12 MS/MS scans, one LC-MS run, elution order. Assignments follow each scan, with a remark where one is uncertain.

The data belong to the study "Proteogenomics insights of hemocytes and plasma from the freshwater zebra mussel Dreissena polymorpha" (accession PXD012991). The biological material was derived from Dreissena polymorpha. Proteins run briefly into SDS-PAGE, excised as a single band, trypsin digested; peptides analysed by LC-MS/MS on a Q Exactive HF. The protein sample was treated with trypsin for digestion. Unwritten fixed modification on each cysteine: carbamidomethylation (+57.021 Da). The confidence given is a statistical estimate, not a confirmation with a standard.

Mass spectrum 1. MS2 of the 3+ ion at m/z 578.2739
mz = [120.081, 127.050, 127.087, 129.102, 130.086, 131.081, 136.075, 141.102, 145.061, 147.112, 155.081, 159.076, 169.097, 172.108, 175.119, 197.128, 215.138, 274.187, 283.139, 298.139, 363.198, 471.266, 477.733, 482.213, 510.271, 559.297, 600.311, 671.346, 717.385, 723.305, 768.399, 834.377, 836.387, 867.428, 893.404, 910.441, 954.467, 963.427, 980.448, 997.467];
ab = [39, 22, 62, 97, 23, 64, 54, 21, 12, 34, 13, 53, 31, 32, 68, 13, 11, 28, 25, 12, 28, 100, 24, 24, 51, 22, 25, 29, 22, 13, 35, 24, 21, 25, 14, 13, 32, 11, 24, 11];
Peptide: GDDDRFKEPAEPAQR picked at isotope +2 (prob. 90%)
Annotated peaks:
y1	175.119
y4	471.266
y5	600.311
y6	671.346
y7	768.399
b7	834.377
b8	963.427
b8++	482.213
a2	145.061
int. EPA	298.139
immonium F	120.081

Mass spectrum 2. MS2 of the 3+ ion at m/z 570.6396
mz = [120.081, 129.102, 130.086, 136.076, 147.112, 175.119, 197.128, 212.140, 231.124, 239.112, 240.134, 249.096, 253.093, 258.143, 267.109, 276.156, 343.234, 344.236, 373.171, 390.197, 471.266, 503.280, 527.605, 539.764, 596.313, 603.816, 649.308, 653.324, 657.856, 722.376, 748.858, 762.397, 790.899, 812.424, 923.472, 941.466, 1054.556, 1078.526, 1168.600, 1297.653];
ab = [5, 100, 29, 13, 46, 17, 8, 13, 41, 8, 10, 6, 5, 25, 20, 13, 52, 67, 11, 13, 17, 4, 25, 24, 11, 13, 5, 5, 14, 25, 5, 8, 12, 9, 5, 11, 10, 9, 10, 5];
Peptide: KHEGVERDLAALNEK picked at isotope +1 (prob. 99%)
Annotated peaks:
y1	147.112
y2	276.156
y3	390.197
y4	503.280
y12++	657.856
y13++	722.376
y14++	790.899
y14+++	527.605
b11++	603.816
y1-H2O	129.102
y1-NH3	130.086
y2-H2O	258.143
y3-NH3	373.171

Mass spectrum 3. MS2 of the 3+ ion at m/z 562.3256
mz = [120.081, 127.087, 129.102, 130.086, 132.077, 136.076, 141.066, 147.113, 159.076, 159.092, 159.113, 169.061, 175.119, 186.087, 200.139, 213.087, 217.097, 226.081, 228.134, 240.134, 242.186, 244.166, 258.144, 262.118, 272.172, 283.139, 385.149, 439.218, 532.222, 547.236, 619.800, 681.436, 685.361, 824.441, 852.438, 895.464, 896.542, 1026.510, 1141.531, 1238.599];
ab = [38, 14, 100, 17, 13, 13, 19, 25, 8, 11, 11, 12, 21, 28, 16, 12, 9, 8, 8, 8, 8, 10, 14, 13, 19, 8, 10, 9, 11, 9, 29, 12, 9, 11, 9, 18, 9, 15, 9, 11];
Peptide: ASSVSSVAVSKPAVAPVK picked at isotope +1 (prob. 60%)
Annotated peaks:
y1	147.113
y7	681.436
y9	896.542
b2	159.076
y1-H2O	129.102
y1-NH3	130.086
b2-H2O	141.066

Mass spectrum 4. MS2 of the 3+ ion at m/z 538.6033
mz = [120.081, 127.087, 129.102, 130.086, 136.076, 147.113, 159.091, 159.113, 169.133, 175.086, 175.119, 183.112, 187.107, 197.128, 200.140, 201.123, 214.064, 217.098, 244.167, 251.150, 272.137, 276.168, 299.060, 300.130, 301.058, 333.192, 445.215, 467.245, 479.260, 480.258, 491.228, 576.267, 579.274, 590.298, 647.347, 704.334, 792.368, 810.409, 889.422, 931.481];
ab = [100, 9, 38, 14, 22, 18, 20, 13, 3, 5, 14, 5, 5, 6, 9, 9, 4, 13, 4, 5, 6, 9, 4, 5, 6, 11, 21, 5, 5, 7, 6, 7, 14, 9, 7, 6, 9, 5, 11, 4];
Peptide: HLLDPAYVQGQDTR picked at isotope +1 (prob. 65%) / HLLDPAYVQ[Deamidated]GQDTR (prob. 20%) / FNGGGHINHSIFWK (prob. 10%)
Annotated peaks for the leading candidate:
y1	175.119
y2	276.168
y5	576.267
y6	704.334
b2	251.150
b4	479.260
b6	647.347
b7	810.409
immonium Y	136.076

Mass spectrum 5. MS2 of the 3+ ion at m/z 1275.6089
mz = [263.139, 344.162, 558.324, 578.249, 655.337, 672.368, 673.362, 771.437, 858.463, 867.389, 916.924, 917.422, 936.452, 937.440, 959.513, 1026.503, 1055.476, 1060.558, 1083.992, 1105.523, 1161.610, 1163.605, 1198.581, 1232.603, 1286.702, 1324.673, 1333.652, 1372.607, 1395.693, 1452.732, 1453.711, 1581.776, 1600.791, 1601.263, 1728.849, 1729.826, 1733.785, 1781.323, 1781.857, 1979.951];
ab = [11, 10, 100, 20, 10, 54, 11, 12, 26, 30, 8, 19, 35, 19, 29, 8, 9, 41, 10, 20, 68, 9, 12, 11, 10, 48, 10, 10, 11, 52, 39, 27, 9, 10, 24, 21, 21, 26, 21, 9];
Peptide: YVPTYTDTTRPAQTGGGGGDVFEGAYTTTSVNPNLSK picked at isotope +2 (prob. 75%) / YVPTYTDTTRPAQ[Deamidated]TGGGGGDVFEGAYTTTSVNPNLSK picked at isotope +1 (prob. 15%)
The extra dalton could be deamidation or an isotope peak.
Annotated peaks for the leading candidate:
y5	558.324
y6	672.368
y7	771.437
y8	858.463
y9	959.513
y10	1060.558
y11	1161.610
y12	1324.673
y14	1452.732
y15	1581.776
y16	1728.849
b2	263.139
b10	1198.581
y6-NH3	655.337
y23-H2O++	1105.523
int. PTYTD	578.249

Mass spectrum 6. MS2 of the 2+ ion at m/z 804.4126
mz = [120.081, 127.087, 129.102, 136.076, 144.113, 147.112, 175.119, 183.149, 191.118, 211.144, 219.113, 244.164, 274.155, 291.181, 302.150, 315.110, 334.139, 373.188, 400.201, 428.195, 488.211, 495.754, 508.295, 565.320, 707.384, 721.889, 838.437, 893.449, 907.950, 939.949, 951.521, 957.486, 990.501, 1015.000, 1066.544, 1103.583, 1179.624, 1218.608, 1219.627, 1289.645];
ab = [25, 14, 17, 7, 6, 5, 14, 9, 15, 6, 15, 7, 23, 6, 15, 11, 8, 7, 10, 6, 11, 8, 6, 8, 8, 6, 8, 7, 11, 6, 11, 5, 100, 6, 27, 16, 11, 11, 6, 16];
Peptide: K[Carbamyl]FADLPGEAQAYVR (prob. 70%) / [Carbamyl]-KFADLPGEAQAYVR (prob. 10%)
The peaks do not settle the modification site.
Annotated peaks for the leading candidate:
y1	175.119
y6	707.384
y8	893.449
y9	990.501
y9++	495.754
y10	1103.583
y11	1218.608
y12	1289.645
b2-NH3	302.150
b3-NH3	373.188
b4-NH3	488.211
a1	144.113
a2	291.181
int. LP-CO	183.149
int. FA-CO	191.118
int. LP	211.144
int. FA	219.113
int. FAD	334.139
immonium F	120.081
immonium Y	136.076

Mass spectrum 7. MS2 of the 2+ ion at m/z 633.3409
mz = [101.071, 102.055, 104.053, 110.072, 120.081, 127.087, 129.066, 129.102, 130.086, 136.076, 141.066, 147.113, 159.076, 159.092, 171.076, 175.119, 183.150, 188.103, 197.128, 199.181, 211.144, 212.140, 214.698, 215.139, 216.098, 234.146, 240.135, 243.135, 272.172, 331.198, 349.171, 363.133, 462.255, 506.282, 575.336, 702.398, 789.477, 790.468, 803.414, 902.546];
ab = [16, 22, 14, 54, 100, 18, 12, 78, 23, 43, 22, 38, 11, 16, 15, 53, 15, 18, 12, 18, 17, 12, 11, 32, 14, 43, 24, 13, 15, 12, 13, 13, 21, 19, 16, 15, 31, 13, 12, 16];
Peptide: NTM[Oxidation]ITLLLDSK picked at isotope +1 (prob. 90%)
Annotated peaks:
y1	147.113
y2	234.146
y3	349.171
y4	462.255
y5	575.336
y7	789.477
y8	902.546
b2	216.098
b3	363.133
y1-H2O	129.102
y1-NH3	130.086
a2	188.103
immonium M	104.053

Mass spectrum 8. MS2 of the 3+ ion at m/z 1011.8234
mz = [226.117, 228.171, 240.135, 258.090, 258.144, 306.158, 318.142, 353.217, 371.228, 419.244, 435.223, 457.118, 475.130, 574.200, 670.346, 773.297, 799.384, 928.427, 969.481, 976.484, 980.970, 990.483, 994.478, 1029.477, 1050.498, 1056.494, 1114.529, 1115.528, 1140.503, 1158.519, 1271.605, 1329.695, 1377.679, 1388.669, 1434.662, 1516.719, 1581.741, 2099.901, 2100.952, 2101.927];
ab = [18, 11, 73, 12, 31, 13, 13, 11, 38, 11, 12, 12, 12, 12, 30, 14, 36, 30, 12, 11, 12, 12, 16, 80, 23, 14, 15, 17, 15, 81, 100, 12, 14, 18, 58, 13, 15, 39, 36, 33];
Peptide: EKLSTFVKPCFNFYLETEENHLMR picked at isotope +1 (prob. 85%) / EKLSTFVKPCFN[Deamidated]FYLETEENHLMR (prob. 10%)
The extra dalton could be deamidation or an isotope peak.
Annotated peaks for the leading candidate:
y2	306.158
y3	419.244
y5	670.346
y6	799.384
y7	928.427
y8	1029.477
y9	1158.519
y10	1271.605
y11	1434.662
y12	1581.741
y16	2099.901
y17++	1114.529
b2	258.144
b3	371.228
y9-H2O	1140.503
b2-H2O	240.135
b3-H2O	353.217
int. VK	228.171
int. PC	258.090
int. STFV	435.223

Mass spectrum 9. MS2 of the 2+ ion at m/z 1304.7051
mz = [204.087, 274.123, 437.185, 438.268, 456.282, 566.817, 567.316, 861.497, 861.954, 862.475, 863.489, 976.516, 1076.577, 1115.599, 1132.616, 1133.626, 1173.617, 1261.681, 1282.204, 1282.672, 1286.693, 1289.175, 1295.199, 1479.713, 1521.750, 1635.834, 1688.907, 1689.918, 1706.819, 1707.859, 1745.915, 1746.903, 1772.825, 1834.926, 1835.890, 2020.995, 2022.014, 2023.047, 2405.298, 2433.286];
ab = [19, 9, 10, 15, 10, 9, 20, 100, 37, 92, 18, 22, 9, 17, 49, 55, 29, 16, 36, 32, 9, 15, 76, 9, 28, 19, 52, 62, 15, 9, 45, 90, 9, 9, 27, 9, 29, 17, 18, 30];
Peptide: AILGTLSVEAIYQDRDQFAQLVR picked at isotope +2 (prob. 90%)
Annotated peaks:
y7	861.497
y8	976.516
y9	1132.616
y14++	861.954
b5	456.282
b16	1745.915
b18	2020.995
y9-NH3	1115.599
y12-NH3	1521.750
y15-NH3	1834.926
b5-H2O	438.268
prec-NH3++	1295.199
y9 iso1	1133.626
b16 iso1	1746.903
b18 iso1	2022.014

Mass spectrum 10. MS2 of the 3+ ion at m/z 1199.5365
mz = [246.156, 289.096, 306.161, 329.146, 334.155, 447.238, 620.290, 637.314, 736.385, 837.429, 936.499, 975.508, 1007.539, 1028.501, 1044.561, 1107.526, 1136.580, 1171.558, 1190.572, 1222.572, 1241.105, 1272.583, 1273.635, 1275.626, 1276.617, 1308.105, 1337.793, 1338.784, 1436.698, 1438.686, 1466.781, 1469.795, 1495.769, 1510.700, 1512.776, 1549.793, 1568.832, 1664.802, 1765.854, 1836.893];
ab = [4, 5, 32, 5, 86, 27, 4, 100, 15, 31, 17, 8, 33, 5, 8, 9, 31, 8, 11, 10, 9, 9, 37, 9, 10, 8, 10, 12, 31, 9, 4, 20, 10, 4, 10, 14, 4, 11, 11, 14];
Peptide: FWLMDCQATTESAAM[Oxidation]ATDIYHEAVTVPYMAR picked at isotope +1 (prob. 85%) / FWLMDCQ[Deamidated]ATTESAAM[Oxidation]ATDIYHEAVTVPYMAR (prob. 15%)
The extra dalton could be deamidation or an isotope peak.
Annotated peaks for the leading candidate:
y2	246.156
y5	637.314
y6	736.385
y7	837.429
y8	936.499
y9	1007.539
y10	1136.580
y11	1273.635
y12	1436.698
y13	1549.793
y14	1664.802
y15	1765.854
y16	1836.893
y21++	1171.558
y23++	1272.583
y24++	1308.105
b2	334.155
b3	447.238
y5-NH3	620.290
a2	306.161
int. CQ	289.096

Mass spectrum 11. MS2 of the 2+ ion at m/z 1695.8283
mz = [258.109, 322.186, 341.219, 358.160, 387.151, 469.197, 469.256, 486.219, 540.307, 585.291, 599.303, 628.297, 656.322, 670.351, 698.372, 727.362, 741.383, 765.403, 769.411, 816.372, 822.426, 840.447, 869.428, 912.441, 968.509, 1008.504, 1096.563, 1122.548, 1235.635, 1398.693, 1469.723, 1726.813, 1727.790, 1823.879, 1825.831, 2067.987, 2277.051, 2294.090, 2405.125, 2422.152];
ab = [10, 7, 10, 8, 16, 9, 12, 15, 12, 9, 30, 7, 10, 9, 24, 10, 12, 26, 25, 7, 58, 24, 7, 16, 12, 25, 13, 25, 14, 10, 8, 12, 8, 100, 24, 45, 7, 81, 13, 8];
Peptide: IVQEEVAAQQPEPFPPCAYLNWGPGAAFFR picked at isotope +1 (prob. 99%)
Annotated peaks:
y2	322.186
y3	469.256
y7	765.403
y8	822.426
y9	1008.504
y10	1122.548
y11	1235.635
y12	1398.693
y13	1469.723
y15	1726.813
y16	1823.879
y16++	912.441
y18	2067.987
y20	2294.090
y21	2422.152
b3	341.219
b5	599.303
b6	698.372
b7	769.411
b8	840.447
b9	968.509
b10	1096.563
y20-NH3	2277.051
y21-NH3	2405.125
int. QE	258.109
int. EEV	358.160
int. QEE	387.151
int. VQEE	486.219

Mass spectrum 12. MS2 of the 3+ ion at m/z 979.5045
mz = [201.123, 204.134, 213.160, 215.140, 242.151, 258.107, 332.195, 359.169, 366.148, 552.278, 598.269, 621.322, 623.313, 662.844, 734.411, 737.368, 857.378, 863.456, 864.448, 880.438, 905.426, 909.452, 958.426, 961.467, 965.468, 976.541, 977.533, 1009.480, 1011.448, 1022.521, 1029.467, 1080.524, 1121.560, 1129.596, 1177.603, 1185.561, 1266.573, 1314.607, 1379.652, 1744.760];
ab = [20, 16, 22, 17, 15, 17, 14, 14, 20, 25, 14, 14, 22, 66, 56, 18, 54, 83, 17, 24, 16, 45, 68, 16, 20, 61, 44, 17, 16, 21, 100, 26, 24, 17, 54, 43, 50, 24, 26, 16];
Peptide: LIPPPSELIELSNFAEGVATSM[Oxidation]AGYQGK picked at isotope +1 (prob. 85%)
Annotated peaks:
y2	204.134
y3	332.195
y5	552.278
y6	623.313
y8	857.378
y9	958.426
y10	1029.467
y12	1185.561
y13	1314.607
b7	734.411
y10-CH4SO	965.468
y10-H2O	1011.448
y12-CH4SO	1121.560
int. AEG	258.107
int. PPPSEL	621.322